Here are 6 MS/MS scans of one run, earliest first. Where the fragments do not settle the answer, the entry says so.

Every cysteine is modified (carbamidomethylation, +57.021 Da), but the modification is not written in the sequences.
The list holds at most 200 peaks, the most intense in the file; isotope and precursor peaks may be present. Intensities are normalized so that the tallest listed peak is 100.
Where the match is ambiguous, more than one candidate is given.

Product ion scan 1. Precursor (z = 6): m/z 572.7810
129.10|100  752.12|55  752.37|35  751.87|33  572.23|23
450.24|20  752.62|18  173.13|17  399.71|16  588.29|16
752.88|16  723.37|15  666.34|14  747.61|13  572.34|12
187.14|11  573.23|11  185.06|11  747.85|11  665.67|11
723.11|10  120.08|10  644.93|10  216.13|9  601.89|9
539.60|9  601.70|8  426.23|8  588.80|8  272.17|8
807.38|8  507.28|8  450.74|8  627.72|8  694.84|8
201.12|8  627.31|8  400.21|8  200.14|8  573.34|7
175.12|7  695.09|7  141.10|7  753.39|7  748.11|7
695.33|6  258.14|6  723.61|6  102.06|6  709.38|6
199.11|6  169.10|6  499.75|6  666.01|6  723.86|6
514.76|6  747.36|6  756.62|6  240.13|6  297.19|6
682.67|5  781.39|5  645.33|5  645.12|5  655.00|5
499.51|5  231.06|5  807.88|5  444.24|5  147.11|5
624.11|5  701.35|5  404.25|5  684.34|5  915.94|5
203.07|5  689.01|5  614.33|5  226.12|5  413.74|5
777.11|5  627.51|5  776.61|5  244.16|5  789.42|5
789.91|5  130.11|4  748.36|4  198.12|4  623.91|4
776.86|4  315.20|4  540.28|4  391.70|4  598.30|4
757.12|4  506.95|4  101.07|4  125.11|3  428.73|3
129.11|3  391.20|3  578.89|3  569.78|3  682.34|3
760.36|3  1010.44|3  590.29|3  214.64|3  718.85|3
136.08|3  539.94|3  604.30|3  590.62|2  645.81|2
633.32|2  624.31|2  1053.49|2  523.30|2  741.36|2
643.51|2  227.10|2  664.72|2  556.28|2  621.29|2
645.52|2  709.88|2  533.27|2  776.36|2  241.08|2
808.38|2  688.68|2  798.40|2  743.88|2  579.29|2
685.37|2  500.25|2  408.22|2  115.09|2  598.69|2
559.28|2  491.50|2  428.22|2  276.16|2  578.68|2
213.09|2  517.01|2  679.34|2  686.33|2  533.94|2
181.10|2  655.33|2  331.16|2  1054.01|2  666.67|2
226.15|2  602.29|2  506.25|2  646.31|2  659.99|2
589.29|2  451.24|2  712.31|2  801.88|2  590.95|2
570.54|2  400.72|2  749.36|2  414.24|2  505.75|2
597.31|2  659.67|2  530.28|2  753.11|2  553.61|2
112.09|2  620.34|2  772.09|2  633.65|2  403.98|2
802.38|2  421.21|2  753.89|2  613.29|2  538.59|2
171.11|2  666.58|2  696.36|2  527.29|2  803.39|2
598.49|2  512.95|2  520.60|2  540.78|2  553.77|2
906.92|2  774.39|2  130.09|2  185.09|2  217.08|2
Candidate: LSKDLDRPESQS[+79.9663]PKRPPEDFETPSGERPR as its M+1 isotope 0.70; alternatively LSKDLDRPES[+79.9663]QSPKRPPEDFETPSGERPR as its M+1 isotope 0.25
The fragments leave the site open.
Source protein: General transcription factor 3C polypeptide 2 (GTF3C2, Q8WUA4)
Ions assigned (first sequence):
- 101.07: Q immonium
- 102.06: E immonium
- 112.09: R-NH3 immonium
- 120.08: F immonium
- 129.11: R immonium
- 173.13: a2
- 175.12: y1
- 201.12: b2
- 214.64: y3^2+
- 272.17: y2
- 331.16: internal-SKD
- 391.20: y7-NH3^2+
- 391.70: y7-NH3^2+ isotope
- 399.71: y7^2+
- 400.21: y7^2+ isotope
- 400.72: y7^2+ 2nd isotope
- 444.24: b4
- 450.24: y8^2+
- 450.74: y8^2+ isotope
- 451.24: y8^2+ 2nd isotope
- 500.25: internal-DLDR
- 505.75: y9-H2O^2+
- 514.76: y9^2+
- 538.59: y14^3+
- 553.77: y28^6+
- 569.78: parent-NH3^6+
- 579.29: y10-H2O^2+
- 588.29: y10^2+
- 588.80: y10^2+ isotope
- 597.31: y5-NH3
- 614.33: y5
- 624.31: internal-PSGERP
- 633.32: y16^3+
- 633.65: y16^3+ isotope
- 645.81: y11^2+
- 646.31: y11^2+ isotope
- 665.67: y17^3+
- 666.01: y17^3+ isotope
- 666.34: y17^3+ 2nd isotope
- 666.67: y17^3+ 3rd isotope
- 684.34: y6-NH3
- 781.39: y7-NH3
- 807.38: y14^2+
- 807.88: y14^2+ isotope
- 808.38: y14^2+ 2nd isotope

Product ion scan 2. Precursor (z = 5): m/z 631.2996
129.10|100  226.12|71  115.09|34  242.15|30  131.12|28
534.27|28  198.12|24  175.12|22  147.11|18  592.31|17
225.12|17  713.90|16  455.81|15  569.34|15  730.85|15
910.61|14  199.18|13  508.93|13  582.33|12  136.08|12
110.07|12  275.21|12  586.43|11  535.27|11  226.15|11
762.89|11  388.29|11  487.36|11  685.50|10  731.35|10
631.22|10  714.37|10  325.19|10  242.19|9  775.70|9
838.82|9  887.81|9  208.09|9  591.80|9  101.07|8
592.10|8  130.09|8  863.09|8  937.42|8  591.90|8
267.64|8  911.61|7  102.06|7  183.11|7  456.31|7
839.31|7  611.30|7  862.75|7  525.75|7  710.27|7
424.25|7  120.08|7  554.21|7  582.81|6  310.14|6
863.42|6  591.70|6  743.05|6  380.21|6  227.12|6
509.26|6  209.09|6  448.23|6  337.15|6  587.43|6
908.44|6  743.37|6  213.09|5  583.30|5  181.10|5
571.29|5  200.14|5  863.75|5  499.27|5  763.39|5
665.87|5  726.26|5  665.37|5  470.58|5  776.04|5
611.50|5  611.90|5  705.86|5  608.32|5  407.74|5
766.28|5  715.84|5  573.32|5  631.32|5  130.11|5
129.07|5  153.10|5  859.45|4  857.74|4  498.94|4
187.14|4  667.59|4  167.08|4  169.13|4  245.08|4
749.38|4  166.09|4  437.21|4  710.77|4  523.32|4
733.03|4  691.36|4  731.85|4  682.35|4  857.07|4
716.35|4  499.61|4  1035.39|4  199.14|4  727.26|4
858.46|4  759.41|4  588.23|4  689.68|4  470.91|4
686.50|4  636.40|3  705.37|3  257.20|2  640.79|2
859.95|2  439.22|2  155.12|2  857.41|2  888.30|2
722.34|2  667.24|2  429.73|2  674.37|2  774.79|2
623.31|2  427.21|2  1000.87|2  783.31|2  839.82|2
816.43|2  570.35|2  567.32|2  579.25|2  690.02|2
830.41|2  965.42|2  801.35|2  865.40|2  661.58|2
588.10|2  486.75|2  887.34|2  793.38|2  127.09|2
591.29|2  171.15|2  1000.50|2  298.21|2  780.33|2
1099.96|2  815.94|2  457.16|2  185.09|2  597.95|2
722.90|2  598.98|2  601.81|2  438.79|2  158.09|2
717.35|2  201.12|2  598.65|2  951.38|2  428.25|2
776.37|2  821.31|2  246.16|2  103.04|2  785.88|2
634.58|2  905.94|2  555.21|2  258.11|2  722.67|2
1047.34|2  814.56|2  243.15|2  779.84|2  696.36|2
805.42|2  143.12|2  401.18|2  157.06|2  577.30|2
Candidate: IQPQPPDEDGDHS[+79.9663]DKEDEQPQVVVLKK as its M+2 isotope 0.85; alternatively another sequence or form 0.15
Formula: C131H209N36O52P
Monoisotopic mass: 3149.4554 Da
Backbone bonds with an ion: 9 of 26
Source protein: Uncharacterized protein KIAA1143 (KIAA1143, Q96AT1)
Order not shown by the fragments: I1-Q2, P3-E16, D17-Q19, P20-Q21
Ions assigned:
- 101.07: Q immonium
- 102.06: E immonium
- 110.07: H immonium
- 129.10: y1-H2O
- 130.09: y1-NH3
- 130.11: y1-H2O isotope
- 147.11: y1
- 225.12: b2-NH3
- 242.15: b2
- 243.15: b2 isotope
- 257.20: y2-H2O
- 275.21: y2
- 388.29: y3
- 428.25: y11^3+
- 455.81: y8^2+
- 456.31: y8^2+ isotope
- 487.36: y4
- 586.43: y5
- 587.43: y5 isotope
- 611.30: parent-H3PO4^5+
- 611.50: parent-H3PO4^5+ isotope
- 685.50: y6
- 686.50: y6 isotope
- 910.61: y8
- 911.61: y8 isotope

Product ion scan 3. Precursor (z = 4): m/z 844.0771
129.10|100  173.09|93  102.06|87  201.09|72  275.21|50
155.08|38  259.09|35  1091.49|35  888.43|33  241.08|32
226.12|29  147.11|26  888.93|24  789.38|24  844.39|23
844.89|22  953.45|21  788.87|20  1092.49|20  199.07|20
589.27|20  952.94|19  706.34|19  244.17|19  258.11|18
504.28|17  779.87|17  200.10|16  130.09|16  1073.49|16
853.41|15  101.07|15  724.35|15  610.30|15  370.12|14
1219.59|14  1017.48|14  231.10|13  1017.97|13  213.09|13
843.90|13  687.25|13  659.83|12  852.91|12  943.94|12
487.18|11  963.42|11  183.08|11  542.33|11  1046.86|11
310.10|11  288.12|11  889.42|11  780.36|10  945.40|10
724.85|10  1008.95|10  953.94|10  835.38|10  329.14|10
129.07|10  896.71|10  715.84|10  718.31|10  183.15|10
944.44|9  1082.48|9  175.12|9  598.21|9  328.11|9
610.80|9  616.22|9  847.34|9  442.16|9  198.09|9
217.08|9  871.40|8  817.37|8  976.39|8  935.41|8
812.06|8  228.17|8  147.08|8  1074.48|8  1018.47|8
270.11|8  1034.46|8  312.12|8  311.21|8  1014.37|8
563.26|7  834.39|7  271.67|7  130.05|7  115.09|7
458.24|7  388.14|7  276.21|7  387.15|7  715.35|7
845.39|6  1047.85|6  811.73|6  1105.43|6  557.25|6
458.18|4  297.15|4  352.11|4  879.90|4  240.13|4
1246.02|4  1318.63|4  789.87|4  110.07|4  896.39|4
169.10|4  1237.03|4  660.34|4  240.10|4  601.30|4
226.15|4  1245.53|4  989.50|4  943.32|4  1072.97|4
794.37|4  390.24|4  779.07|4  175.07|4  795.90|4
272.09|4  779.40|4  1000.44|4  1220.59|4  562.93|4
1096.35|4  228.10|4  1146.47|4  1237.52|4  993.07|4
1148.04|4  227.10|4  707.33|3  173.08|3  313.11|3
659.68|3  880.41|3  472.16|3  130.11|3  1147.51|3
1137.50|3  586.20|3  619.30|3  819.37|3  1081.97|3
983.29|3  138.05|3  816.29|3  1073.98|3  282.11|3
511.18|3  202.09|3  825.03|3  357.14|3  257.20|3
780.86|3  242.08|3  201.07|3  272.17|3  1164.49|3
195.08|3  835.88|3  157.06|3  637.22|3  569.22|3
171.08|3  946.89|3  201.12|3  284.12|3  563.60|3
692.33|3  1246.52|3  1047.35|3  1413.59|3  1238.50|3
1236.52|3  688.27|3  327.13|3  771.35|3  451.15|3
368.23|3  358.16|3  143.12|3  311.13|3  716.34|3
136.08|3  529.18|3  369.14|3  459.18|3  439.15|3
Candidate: AESSDS[+79.9663]GAES[+79.9663]EEEEAQEEVKGAEQSDNDKK as its M+1 isotope 0.65; alternatively AESS[+79.9663]DSGAES[+79.9663]EEEEAQEEVKGAEQSDNDKK as its M+1 isotope 0.25; alternatively AES[+79.9663]SDSGAES[+79.9663]EEEEAQEEVKGAEQSDNDKK as its M+1 isotope 0.05
The fragments leave the site open.
Source protein: Acyl-CoA-binding domain-containing protein 5 (ACBD5, Q5T8D3)
Ions assigned (first sequence):
- 101.07: Q immonium
- 102.06: E immonium
- 129.07: internal-GA
- 129.10: y1-H2O
- 130.09: y1-NH3
- 130.11: y1-H2O isotope
- 147.08: internal-SS-CO
- 147.11: y1
- 157.06: internal-SS-H2O
- 173.09: a2
- 175.07: internal-SS
- 183.08: b2-H2O
- 199.07: internal-ES-H2O
- 200.10: internal-AQ
- 201.09: b2
- 202.09: b2 isotope
- 217.08: internal-ES
- 228.17: internal-VK
- 231.10: internal-EE-CO
- 240.10: internal-QE-H2O
- 241.08: internal-EE-H2O
- 257.20: y2-H2O
- 258.11: internal-QE
- 259.09: internal-EE
- 270.11: b3-H2O
- 275.21: y2
- 276.21: y2 isotope
- 288.12: b3
- 311.13: internal-EAQ-H2O
- 329.14: internal-EAQ
- 357.14: b4-H2O
- 358.16: internal-EEV
- 369.14: internal-QEE-H2O
- 370.12: internal-EEE-H2O
- 387.15: internal-QEE
- 388.14: internal-EEE
- 390.24: y3
- 458.18: internal-EEAQ
- 472.16: b5-H2O
- 504.28: y4
- 601.30: y5-H2O
- 610.30: y11^2+
- 610.80: y11^2+ isotope
- 616.22: b7-H3PO4
- 619.30: y5
- 659.83: y12^2+
- 660.34: y12^2+ isotope
- 687.25: b8-H3PO4
- 706.34: y6
- 707.33: y6 isotope
- 715.35: y13-H2O^2+
- 715.84: y13-NH3^2+
- 716.34: y13-NH3^2+ isotope
- 724.35: y13^2+
- 724.85: y13^2+ isotope
- 779.87: y14-H2O^2+
- 780.36: y14-H2O^2+ isotope
- 780.86: y14-H2O^2+ 2nd isotope
- 788.87: y14^2+
- 789.38: y14^2+ isotope
- 789.87: y14^2+ 2nd isotope
- 816.29: b9-H3PO4
- 817.37: y7-NH3
- 834.39: y7
- 835.38: y7 isotope
- 852.91: y15^2+
- 853.41: y15^2+ isotope
- 879.90: y16-NH3^2+
- 880.41: y16-NH3^2+ isotope
- 888.43: y16^2+
- 888.93: y16^2+ isotope
- 943.94: y17-H2O^2+
- 944.44: y17-H2O^2+ isotope
- 952.94: y17^2+
- 953.45: y17^2+ isotope
- 953.94: y17^2+ 2nd isotope
- 963.42: y8
- 983.29: b10-H3PO4
- 1008.95: y18-NH3^2+
- 1017.48: y18^2+
- 1034.46: y9
- 1072.97: y19-H2O^2+
- 1073.49: y10-H2O
- 1081.97: y19^2+
- 1091.49: y10
- 1092.49: y10 isotope
- 1137.50: y20-H2O^2+
- 1219.59: y11
- 1220.59: y11 isotope
- 1245.53: y22-H3PO4^2+

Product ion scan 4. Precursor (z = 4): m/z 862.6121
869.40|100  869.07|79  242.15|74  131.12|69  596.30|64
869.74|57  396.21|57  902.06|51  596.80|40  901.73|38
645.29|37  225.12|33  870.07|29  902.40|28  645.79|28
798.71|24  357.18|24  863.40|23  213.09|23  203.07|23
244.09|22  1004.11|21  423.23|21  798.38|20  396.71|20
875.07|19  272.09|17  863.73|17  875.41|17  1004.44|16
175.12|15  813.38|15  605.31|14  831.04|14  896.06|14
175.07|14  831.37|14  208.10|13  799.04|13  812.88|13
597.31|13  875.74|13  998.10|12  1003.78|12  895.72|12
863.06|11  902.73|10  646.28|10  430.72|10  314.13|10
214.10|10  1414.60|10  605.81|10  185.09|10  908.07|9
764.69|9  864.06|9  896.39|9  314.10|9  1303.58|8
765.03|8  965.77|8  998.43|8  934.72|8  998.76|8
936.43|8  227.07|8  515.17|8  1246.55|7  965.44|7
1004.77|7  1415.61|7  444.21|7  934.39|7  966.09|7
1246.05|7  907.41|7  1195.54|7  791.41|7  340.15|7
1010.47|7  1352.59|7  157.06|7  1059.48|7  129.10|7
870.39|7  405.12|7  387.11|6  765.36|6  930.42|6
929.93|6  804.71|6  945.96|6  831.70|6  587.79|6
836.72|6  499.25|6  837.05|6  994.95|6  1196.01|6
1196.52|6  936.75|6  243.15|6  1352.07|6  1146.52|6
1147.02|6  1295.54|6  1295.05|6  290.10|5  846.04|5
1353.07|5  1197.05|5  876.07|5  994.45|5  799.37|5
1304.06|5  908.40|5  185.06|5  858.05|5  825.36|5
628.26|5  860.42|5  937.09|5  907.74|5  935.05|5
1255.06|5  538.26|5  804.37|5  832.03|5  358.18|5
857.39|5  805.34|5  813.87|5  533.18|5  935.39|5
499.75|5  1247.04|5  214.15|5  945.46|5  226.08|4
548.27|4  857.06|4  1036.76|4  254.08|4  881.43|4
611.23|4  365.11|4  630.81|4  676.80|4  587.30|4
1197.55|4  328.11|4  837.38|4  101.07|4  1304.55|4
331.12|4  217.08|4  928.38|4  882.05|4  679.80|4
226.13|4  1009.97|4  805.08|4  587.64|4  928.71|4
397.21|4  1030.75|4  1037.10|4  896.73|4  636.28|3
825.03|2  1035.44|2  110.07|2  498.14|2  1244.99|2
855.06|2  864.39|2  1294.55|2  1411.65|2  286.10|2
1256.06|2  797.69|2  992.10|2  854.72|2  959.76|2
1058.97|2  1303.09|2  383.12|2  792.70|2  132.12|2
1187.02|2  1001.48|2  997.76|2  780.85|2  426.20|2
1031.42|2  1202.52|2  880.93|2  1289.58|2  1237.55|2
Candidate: LQDSSDPDTGSEEEGSSRLS[+79.9663]PPHS[+79.9663]PRDFTR as its M+1 isotope 0.85; alternatively LQDSSDPDTGSEEEGS[+79.9663]SRLSPPHS[+79.9663]PRDFTR as its M+1 isotope 0.05; alternatively LQDSSDPDTGSEEEGSS[+79.9663]RLSPPHS[+79.9663]PRDFTR as its M+1 isotope 0.05
The fragments leave the site open.
Formula: C134H210N42O61P2
Monoisotopic mass: 3445.4097 Da
Backbone bonds with an ion: 10 of 29
Source protein: Rho guanine nucleotide exchange factor 2 (ARHGEF2, Q92974)
Order not shown by the fragments: L1-Q2, S5-D6, P7-D8, T9-S20, P21-S24, P25-R26, F28-T29
Ions assigned (first sequence):
- 101.07: Q immonium
- 110.07: H immonium
- 175.12: y1
- 214.15: a2
- 225.12: b2-NH3
- 226.13: b2-NH3 isotope
- 242.15: b2
- 243.15: b2 isotope
- 272.09: internal-DSS-H2O
- 290.10: internal-DSS
- 314.13: internal-PDT
- 328.11: internal-DPD
- 331.12: internal-QDS
- 340.15: b3-NH3
- 357.18: b3
- 358.18: b3 isotope
- 396.21: y6^2+
- 396.71: y6^2+ isotope
- 397.21: y6^2+ 2nd isotope
- 405.12: internal-DSSD
- 423.23: y3
- 426.20: b4-H2O
- 430.72: y7-H3PO4^2+
- 444.21: b4
- 499.25: y8-H3PO4^2+
- 499.75: y8-H3PO4^2+ isotope
- 538.26: y4
- 596.30: y10-H3PO4^2+
- 596.80: y10-H3PO4^2+ isotope
- 597.31: y10-H3PO4^2+ 2nd isotope
- 628.26: b6-H2O
- 636.28: y10-H2O^2+
- 645.29: y10^2+
- 645.79: y10^2+ isotope
- 679.80: y11-H3PO4^2+
- 791.41: y6
- 929.93: y16-H3PO4^2+
- 930.42: y16-H3PO4^2+ isotope
- 934.39: y24^3+
- 934.72: y24^3+ isotope
- 935.05: y24^3+ 2nd isotope
- 935.39: y24^3+ 3rd isotope
- 994.45: y17-H3PO4^2+
- 994.95: y17-H3PO4^2+ isotope
- 1030.75: y27^3+
- 1196.01: b23-H3PO4^2+
- 1246.05: y22-H3PO4^2+
- 1246.55: y22-H3PO4^2+ isotope
- 1247.04: y22-H3PO4^2+ 2nd isotope
- 1289.58: y10
- 1295.05: y22^2+
- 1295.54: y22^2+ isotope

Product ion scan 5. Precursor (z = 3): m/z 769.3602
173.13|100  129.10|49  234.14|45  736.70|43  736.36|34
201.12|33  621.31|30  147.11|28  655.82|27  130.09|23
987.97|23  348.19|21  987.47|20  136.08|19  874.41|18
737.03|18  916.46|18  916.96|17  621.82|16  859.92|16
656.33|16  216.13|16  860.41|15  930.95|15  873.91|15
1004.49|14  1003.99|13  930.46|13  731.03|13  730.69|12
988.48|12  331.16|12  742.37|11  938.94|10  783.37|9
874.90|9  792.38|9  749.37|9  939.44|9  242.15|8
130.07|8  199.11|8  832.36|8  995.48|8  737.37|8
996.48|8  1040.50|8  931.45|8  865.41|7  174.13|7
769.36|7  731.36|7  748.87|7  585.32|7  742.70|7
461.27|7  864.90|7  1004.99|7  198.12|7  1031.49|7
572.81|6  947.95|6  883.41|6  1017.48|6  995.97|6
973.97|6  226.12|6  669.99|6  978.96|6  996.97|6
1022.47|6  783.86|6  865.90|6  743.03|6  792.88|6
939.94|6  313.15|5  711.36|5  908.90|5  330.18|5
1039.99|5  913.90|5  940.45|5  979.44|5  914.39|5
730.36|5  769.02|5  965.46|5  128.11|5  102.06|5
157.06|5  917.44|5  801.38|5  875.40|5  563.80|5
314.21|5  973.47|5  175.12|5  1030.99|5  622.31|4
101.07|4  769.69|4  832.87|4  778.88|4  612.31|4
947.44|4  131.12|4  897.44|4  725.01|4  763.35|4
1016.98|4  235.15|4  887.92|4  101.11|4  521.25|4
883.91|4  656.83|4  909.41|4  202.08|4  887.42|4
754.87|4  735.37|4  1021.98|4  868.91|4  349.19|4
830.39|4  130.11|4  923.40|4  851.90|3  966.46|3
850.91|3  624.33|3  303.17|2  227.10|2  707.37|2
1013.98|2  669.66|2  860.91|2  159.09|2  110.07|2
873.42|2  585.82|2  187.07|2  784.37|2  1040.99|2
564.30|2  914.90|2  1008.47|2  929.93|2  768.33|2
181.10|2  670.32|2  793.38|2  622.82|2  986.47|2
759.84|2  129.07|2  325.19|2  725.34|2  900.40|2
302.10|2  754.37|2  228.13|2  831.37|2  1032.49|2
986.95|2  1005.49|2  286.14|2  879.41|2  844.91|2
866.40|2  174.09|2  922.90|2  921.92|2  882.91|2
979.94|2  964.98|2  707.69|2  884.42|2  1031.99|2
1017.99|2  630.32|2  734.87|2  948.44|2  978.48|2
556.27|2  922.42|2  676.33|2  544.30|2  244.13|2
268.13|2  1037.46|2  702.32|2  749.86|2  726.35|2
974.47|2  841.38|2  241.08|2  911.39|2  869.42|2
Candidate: SILQEENRRDS[+79.9663]WSYINSK as its M+1 isotope 0.99
Formula: C95H150N29O36P
Monoisotopic mass: 2304.0536 Da
Backbone bonds with an ion: 11 of 17
Source protein: Integrin alpha-4 (ITGA4, P13612)
Order not shown by the fragments: S1-I2, Q4-R9
Ions assigned:
- 101.07: Q immonium
- 101.11: K immonium
- 102.06: E immonium
- 129.10: y1-H2O
- 130.09: y1-NH3
- 130.11: y1-H2O isotope
- 136.08: Y immonium
- 147.11: y1
- 159.09: W immonium
- 173.13: a2
- 174.09: internal-NS-CO
- 174.13: a2 isotope
- 201.12: b2
- 202.08: internal-NS
- 216.13: y2-H2O
- 228.13: internal-IN
- 234.14: y2
- 235.15: y2 isotope
- 242.15: internal-LQ
- 314.21: b3
- 330.18: y3-H2O
- 331.16: y3-NH3
- 348.19: y3
- 349.19: y3 isotope
- 461.27: y4
- 563.80: b9^2+
- 564.30: b9^2+ isotope
- 612.31: b10-H2O^2+
- 621.31: b10^2+
- 621.82: b10^2+ isotope
- 624.33: y5
- 655.82: b11-H3PO4^2+
- 656.33: b11-H3PO4^2+ isotope
- 656.83: b11-H3PO4^2+ 2nd isotope
- 702.32: y16^3+
- 711.36: y6
- 736.36: parent-H3PO4^3+
- 736.70: parent-H3PO4^3+ isotope
- 737.03: parent-H3PO4^3+ 2nd isotope
- 737.37: parent-H3PO4^3+ 3rd isotope
- 748.87: b12-H3PO4^2+
- 749.37: b12-H3PO4^2+ isotope
- 754.37: y12-H3PO4^2+
- 754.87: y12-H3PO4^2+ isotope
- 763.35: parent-NH3^3+
- 792.38: b13-H3PO4^2+
- 792.88: b13-H3PO4^2+ isotope
- 793.38: b13-H3PO4^2+ 2nd isotope
- 832.36: b13-H2O^2+
- 832.87: b13-H2O^2+ isotope
- 841.38: b13^2+
- 873.91: b14-H3PO4^2+
- 874.41: b14-H3PO4^2+ isotope
- 874.90: b14-H3PO4^2+ 2nd isotope
- 875.40: b14-H3PO4^2+ 3rd isotope
- 883.41: y14-H3PO4^2+
- 883.91: y14-H3PO4^2+ isotope
- 897.44: y7
- 913.90: b14-H2O^2+
- 914.39: b14-H2O^2+ isotope
- 914.90: b14-H2O^2+ 2nd isotope
- 922.90: b14^2+
- 923.40: y14-H2O^2+
- 930.46: b15-H3PO4^2+
- 930.95: b15-H3PO4^2+ isotope
- 931.45: b15-H3PO4^2+ 2nd isotope
- 947.44: y15-H3PO4^2+
- 979.44: b15^2+
- 979.94: b15^2+ isotope
- 987.47: b16-H3PO4^2+
- 987.97: b16-H3PO4^2+ isotope
- 988.48: b16-H3PO4^2+ 2nd isotope
- 1003.99: y16-H3PO4^2+
- 1004.49: y16-H3PO4^2+ isotope
- 1004.99: y16-H3PO4^2+ 2nd isotope
- 1005.49: y16-H3PO4^2+ 3rd isotope
- 1030.99: b17-H3PO4^2+
- 1031.49: b17-H3PO4^2+ isotope
- 1031.99: b17-H3PO4^2+ 2nd isotope
- 1032.49: b17-H3PO4^2+ 3rd isotope

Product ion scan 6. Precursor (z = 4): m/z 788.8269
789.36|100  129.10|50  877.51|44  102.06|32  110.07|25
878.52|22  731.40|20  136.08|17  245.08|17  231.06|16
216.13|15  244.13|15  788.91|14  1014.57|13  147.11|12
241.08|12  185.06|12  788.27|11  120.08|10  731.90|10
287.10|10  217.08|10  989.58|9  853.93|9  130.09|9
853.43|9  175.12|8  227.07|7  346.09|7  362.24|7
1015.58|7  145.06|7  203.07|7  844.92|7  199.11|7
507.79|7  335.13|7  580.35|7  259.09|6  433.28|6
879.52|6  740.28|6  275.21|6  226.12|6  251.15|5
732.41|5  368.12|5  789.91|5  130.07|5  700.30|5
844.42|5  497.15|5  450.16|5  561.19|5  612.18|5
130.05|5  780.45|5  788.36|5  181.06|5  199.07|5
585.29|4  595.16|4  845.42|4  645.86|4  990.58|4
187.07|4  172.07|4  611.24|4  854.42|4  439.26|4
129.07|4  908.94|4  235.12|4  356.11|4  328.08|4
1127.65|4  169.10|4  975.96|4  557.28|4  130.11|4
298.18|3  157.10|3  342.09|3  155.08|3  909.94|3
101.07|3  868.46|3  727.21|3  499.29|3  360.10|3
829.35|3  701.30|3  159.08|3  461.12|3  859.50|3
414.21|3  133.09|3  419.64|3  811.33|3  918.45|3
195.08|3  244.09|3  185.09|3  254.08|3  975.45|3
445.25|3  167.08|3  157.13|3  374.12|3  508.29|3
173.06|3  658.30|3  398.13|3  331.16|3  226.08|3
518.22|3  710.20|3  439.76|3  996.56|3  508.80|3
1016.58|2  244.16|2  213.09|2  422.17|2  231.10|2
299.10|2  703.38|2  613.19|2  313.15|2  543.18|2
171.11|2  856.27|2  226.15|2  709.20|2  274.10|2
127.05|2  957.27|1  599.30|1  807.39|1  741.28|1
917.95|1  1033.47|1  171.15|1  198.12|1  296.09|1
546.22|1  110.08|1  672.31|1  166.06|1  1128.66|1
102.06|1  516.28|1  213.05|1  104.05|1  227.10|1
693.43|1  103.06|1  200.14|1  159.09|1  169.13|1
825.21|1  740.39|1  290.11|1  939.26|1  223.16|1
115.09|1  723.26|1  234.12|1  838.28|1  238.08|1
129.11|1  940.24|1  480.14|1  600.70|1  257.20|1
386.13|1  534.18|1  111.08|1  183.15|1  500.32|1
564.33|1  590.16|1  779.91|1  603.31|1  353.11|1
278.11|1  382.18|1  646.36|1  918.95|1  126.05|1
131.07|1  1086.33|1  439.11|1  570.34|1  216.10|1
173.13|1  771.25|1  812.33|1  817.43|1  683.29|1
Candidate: SGVSS[+79.9663]DNEDDDDEEDGNYLHPSLFASKK as its M+2 isotope 0.80; alternatively SGVS[+79.9663]SDNEDDDDEEDGNYLHPSLFASKK as its M+2 isotope 0.15
The fragments leave the site open.
Source protein: Splicing factor, suppressor of white-apricot homolog (SFSWAP, Q12872)
Ions assigned (first sequence):
- 102.06: E immonium
- 103.06: E immonium isotope
- 110.07: H immonium
- 111.08: H immonium isotope
- 120.08: F immonium
- 127.05: b2-H2O
- 129.10: y1-H2O
- 130.09: y1-NH3
- 136.08: Y immonium
- 145.06: b2
- 147.11: y1
- 157.10: internal-GV
- 159.08: internal-AS
- 167.08: internal-PS-H2O
- 172.07: internal-GN
- 173.06: internal-DG
- 185.09: internal-PS
- 203.07: internal-DD-CO
- 216.10: internal-NE-CO
- 216.13: a3
- 217.08: internal-ED-CO
- 223.16: internal-LH-CO
- 226.08: internal-NE-H2O
- 226.12: b3-H2O
- 227.07: internal-ED-H2O
- 231.06: internal-DD
- 231.10: internal-EE-CO
- 235.12: internal-HP
- 241.08: internal-EE-H2O
- 244.09: internal-NE
- 244.13: b3
- 245.08: internal-ED
- 251.15: internal-LH
- 257.20: y2-H2O
- 259.09: internal-EE
- 275.21: y2
- 278.11: internal-NY
- 287.10: internal-DGN
- 298.18: internal-PSL
- 313.15: b4-H2O
- 331.16: b4
- 335.13: internal-GNY
- 342.09: internal-EDD-H2O
- 346.09: internal-DDD
- 356.11: internal-DEE-H2O
- 360.10: internal-EDD
- 362.24: y3
- 374.12: internal-DEE
- 414.21: internal-YLH
- 433.28: y4
- 439.26: y8^2+
- 439.76: y8^2+ isotope
- 445.25: internal-PSLF
- 450.16: internal-DGNY
- 461.12: internal-DDDD
- 480.14: b5-H2O
- 507.79: y9^2+
- 508.29: y9^2+ isotope
- 508.80: y9^2+ 2nd isotope
- 516.28: internal-PSLFA
- 564.33: y10^2+
- 580.35: y5
- 595.16: b6-H2O
- 603.31: internal-PSLFAS
- 645.86: y11^2+
- 646.36: y11^2+ isotope
- 693.43: y6
- 710.20: b7-NH3
- 731.40: y13^2+
- 731.90: y13^2+ isotope
- 732.41: y13^2+ 2nd isotope
- 779.91: y14-H2O^2+
- 780.45: y7
- 844.42: y15-H2O^2+
- 844.92: y15-NH3^2+
- 845.42: y15-NH3^2+ isotope
- 853.43: y15^2+
- 853.93: y15^2+ isotope
- 856.27: b8
- 859.50: y8-H2O
- 877.51: y8
- 878.52: y8 isotope
- 879.52: y8 2nd isotope
- 908.94: y16-H2O^2+
- 917.95: y16^2+
- 918.45: y16^2+ isotope
- 918.95: y16^2+ 2nd isotope
- 975.45: y17^2+
- 975.96: y17^2+ isotope
- 996.56: y9-H2O
- 1014.57: y9
- 1015.58: y9 isotope
- 1086.33: b10
- 1127.65: y10

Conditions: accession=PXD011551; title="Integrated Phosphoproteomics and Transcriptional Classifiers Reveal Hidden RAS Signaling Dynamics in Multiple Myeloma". The material is from Homo sapiens. Protein digestion was performed with trypsin. Instrument = Q Exactive Plus; fragmentation = HCD.